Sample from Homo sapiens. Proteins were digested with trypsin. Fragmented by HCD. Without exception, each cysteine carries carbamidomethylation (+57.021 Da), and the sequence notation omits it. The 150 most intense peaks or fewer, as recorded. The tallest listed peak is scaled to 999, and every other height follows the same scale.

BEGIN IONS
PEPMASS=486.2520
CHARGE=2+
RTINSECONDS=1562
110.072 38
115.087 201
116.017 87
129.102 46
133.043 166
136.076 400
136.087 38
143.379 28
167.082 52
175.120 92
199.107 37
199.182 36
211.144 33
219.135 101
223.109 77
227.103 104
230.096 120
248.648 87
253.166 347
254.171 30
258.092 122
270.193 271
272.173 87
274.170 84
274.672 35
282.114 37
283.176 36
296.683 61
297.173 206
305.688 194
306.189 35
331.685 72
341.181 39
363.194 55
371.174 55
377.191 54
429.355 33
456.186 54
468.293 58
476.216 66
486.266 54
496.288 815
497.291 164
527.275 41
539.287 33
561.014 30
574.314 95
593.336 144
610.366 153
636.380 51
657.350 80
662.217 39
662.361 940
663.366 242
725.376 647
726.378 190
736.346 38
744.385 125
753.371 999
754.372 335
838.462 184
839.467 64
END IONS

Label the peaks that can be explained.
219.135 is y2; 476.216 is y4; 270.193 is b2; 496.288 is b4; 248.648 is b4(2+); 593.336 is b5; 297.173 is b5(2+); 753.371 is b6; 377.191 is b6(2+); 253.166 is b2-NH3; 736.346 is b6-NH3; 468.293 is a4; 725.376 is a6; 371.174 is internal-PCI; 133.043 is immonium C(cam); 254.171 is b2-NH3 isotope; 497.291 is b4 isotope; 726.378 is a6 isotope; 754.372 is b6 isotope

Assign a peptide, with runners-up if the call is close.
LRPEPCIS
Confidence in the match: 85%
Could also be: something else [15%]